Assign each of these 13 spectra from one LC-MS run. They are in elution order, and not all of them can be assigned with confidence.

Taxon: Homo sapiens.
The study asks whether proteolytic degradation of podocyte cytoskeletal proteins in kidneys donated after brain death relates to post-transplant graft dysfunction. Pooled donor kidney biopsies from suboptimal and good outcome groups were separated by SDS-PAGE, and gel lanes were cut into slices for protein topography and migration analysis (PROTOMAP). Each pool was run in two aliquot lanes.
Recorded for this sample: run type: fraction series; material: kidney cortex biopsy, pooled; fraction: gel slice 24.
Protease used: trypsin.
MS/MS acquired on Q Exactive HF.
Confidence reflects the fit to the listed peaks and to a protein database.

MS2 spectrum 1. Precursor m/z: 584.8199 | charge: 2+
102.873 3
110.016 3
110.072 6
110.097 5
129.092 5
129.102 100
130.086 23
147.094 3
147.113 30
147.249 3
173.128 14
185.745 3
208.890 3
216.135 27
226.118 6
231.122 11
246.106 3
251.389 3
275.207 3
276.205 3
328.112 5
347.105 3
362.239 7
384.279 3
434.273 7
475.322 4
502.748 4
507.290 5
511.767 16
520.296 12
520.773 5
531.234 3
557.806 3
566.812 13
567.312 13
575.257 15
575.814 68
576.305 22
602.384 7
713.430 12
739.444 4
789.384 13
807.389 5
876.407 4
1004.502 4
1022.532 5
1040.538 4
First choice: (+26)-EGDKHTLSKK
Confidence: about even, 60%
Labelled peaks:
- immonium H, 110.072
- y1-18, 129.102
- y1-17, 130.086
- y1, 147.113
- SK internal, 216.135
- y2, 275.207
- b3, 328.112
- y3, 362.239
- y4, 475.322
- y9^2, 507.290
- b9^2, 511.767
- b5-18, 575.257
- parent-18^2, 575.814
- parent-17^2, 576.305
- y6, 713.430
- b7-18, 789.384
- b7, 807.389
- b9-18, 1004.502
- b9, 1022.532

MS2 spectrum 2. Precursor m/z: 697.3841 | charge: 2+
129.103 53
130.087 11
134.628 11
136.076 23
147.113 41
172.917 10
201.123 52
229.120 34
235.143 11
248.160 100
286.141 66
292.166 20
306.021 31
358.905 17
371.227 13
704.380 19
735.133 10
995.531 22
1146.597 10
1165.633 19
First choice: VEGIYKVEIDTK
Confidence: almost certain, 99%
Labelled peaks:
- y1-18, 129.103
- y1-17, 130.087
- immonium Y, 136.076
- y1, 147.113
- a2, 201.123
- b2, 229.120
- y2, 248.160
- b3, 286.141
- YK internal, 292.166
- y6, 704.380
- y8, 995.531
- b10, 1146.597
- y10, 1165.633

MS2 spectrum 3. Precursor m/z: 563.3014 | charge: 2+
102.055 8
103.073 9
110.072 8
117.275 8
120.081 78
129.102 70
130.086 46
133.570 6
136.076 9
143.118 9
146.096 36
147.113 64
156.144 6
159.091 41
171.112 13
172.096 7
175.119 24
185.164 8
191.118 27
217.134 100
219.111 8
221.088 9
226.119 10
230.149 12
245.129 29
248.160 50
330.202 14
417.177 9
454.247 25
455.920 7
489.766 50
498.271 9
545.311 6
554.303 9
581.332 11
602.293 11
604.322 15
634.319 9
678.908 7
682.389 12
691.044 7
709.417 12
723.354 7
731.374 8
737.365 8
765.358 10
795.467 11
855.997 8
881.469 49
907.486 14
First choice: no peptide assigned

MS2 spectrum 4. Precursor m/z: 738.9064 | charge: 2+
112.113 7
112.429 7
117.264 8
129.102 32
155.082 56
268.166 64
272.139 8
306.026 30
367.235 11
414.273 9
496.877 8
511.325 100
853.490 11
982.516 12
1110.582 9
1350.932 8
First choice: (+26)-AGIVQEDVQPPGLK
Confidence: highly likely, 85%
Labelled peaks:
- y1-18, 129.102
- b2, 155.082
- b3, 268.166
- b4, 367.235
- y4, 414.273
- y5, 511.325
- y9, 982.516
- y10, 1110.582

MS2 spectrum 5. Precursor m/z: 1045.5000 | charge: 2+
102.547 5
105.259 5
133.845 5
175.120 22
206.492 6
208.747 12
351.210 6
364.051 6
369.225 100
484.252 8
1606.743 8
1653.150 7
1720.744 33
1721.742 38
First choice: RALGNNFYEYYVDDPPR isolated at M+1
Confidence: about even, 45%
Could also be: RALGN(deam)NFYEYYVDDPPR (less likely, 10%)
The 1 Da shift has two readings: isotope or deamidation.
Labelled peaks under the best match:
- y1, 175.120
- y3, 369.225
- y4, 484.252
- b14, 1720.744
- b14+i, 1721.742

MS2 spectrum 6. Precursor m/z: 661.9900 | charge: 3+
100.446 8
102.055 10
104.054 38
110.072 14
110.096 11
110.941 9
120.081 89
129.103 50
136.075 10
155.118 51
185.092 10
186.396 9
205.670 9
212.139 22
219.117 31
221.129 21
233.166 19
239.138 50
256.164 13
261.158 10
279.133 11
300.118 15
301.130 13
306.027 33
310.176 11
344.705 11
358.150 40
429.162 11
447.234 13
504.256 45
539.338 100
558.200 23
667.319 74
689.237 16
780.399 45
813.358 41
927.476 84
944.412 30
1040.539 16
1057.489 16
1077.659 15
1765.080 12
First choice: (+26)-TKPSDEEMLFIYGHYK
Confidence: more likely than not, 75%
Labelled peaks:
- immonium E, 102.055
- immonium M, 104.054
- immonium H, 110.072
- immonium F, 120.081
- y1-18, 129.103
- immonium Y, 136.075
- PS internal, 185.092
- LF-28 internal, 233.166
- b2-17, 239.138
- b2, 256.164
- LF internal, 261.158
- PSD internal, 300.118
- HY internal, 301.130
- y2, 310.176
- YGH internal, 358.150
- PSDE internal, 429.162
- y3, 447.234
- y4, 504.256
- PSDEE internal, 558.200
- y5, 667.319
- y6, 780.399
- b7, 813.358
- y7, 927.476
- b8, 944.412
- y8, 1040.539
- b9, 1057.489

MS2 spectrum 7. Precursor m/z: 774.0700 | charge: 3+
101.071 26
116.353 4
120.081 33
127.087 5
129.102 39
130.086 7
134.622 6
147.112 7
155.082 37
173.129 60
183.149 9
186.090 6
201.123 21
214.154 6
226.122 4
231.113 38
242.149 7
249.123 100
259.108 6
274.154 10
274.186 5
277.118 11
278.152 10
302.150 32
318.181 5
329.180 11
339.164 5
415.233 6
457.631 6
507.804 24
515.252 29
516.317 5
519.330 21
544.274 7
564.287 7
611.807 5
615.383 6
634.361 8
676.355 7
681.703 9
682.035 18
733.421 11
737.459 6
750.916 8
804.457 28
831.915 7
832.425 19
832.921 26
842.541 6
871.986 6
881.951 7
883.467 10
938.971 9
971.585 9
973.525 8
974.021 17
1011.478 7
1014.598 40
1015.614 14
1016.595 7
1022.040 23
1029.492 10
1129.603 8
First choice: EFPGFLEN(deam)QKDPLAVDKIMK
Confidence: about even, 55%
Could also be: EFPGFLENQKDPLAVDKIMK isolated at M+1 (less likely, 25%); EFPGFLENQ(deam)KDPLAVDKIMK (less likely, 15%)
Labelled peaks under the best match:
- immonium Q, 101.071
- immonium F, 120.081
- y1-18, 129.102
- y1-17, 130.086
- y1, 147.112
- a2, 249.123
- b2-18, 259.108
- b2, 277.118
- y2, 278.152
- FPG internal, 302.150
- GFL internal, 318.181
- PGFL internal, 415.233
- y9^2, 507.804
- y4, 519.330
- PGFLE internal, 544.274
- y5, 634.361
- y6, 733.421
- y13^2, 750.916
- y7, 804.457
- y15^2, 871.986
- y17^2, 974.021
- y9, 1014.598
- b18^2, 1022.040

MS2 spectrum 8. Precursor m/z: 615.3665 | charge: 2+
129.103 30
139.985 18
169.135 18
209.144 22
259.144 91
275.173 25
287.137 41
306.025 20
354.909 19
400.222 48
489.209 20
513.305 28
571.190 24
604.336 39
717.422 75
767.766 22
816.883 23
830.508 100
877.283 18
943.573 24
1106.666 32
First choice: (+26)-PYLLISTQIR
Confidence: highly likely, 85%
Labelled peaks:
- a2, 259.144
- b2, 287.137
- b3, 400.222
- b4, 513.305
- y5, 604.336
- y6, 717.422
- y7, 830.508

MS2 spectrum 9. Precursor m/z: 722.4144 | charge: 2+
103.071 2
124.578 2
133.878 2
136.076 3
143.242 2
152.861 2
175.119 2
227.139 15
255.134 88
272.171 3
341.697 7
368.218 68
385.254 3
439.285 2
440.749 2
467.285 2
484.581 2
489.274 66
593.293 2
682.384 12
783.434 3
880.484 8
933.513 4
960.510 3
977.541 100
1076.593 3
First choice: (+26)-VELVPPTPAEIPR
Confidence: highly likely, 85%
Labelled peaks:
- y1, 175.119
- a2, 227.139
- b2, 255.134
- y2, 272.171
- y6^2, 341.697
- b3, 368.218
- y3, 385.254
- y8^2, 440.749
- b4, 467.285
- y9^2, 489.274
- PPTPAE internal, 593.293
- y6, 682.384
- y7, 783.434
- y8, 880.484
- y9-17, 960.510
- y9, 977.541

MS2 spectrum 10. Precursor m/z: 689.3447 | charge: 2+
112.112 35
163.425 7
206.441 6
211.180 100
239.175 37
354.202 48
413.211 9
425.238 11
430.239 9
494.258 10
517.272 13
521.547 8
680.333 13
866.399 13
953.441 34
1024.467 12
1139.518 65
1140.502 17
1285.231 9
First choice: (+26)-VLDASWYSPGTR
Confidence: more likely than not, 80%
Labelled peaks:
- a2, 211.180
- b2, 239.175
- b3, 354.202
- y4-17, 413.211
- b4, 425.238
- y4, 430.239
- b5-18, 494.258
- y5, 517.272
- y6, 680.333
- y7, 866.399
- y8, 953.441
- y9, 1024.467
- y10, 1139.518

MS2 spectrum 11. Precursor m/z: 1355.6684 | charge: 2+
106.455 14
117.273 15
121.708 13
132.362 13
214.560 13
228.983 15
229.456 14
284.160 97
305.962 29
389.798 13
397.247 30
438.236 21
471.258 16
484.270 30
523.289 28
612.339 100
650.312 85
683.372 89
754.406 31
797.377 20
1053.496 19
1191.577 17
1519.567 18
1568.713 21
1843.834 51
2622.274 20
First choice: (ac)-LGALSGAAALGFASYGAHGAQFPDAYGK
Confidence: about even, 40%
Labelled peaks:
- b3, 284.160
- b4, 397.247
- y4, 438.236
- b5, 484.270
- b6-18, 523.289
- b7, 612.339
- y6, 650.312
- b8, 683.372
- b9, 754.406
- y7, 797.377
- y10, 1053.496
- y15, 1568.713
- y18, 1843.834

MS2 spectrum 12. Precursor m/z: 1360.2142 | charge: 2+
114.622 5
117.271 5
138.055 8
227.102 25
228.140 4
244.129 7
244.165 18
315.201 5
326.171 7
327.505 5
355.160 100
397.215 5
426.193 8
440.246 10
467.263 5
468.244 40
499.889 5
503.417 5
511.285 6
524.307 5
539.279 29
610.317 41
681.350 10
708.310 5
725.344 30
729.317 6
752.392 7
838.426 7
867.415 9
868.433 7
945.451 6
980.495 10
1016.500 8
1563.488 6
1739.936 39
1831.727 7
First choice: AAPEQIAADIPEVVVSLAWDESLAPK
Confidence: highly likely, 90%
Labelled peaks:
- y2, 244.165
- y3, 315.201
- DIP internal, 326.171
- PEQ internal, 355.160
- APEQ internal, 426.193
- PEQI internal, 468.244
- PEVVV internal, 524.307
- PEQIA internal, 539.279
- b6, 610.317
- b7, 681.350
- b8, 752.392
- b9, 867.415
- y8, 945.451
- b10, 980.495
- y9, 1016.500
- y16, 1739.936

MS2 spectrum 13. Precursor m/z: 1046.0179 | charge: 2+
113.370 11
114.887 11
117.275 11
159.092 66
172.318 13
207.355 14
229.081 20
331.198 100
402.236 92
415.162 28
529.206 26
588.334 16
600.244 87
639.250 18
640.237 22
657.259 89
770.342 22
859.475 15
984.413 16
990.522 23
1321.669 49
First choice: (+26)-DSWNAGIMTVMSALSVAPSK
Confidence: highly likely, 90%
Labelled peaks:
- immonium W, 159.092
- b2, 229.081
- y3, 331.198
- y4, 402.236
- b3, 415.162
- b4, 529.206
- y6, 588.334
- b5, 600.244
- b6-18, 639.250
- b6-17, 640.237
- b6, 657.259
- b7, 770.342
- y9, 859.475
- b9-18, 984.413
- y10, 990.522
- y13, 1321.669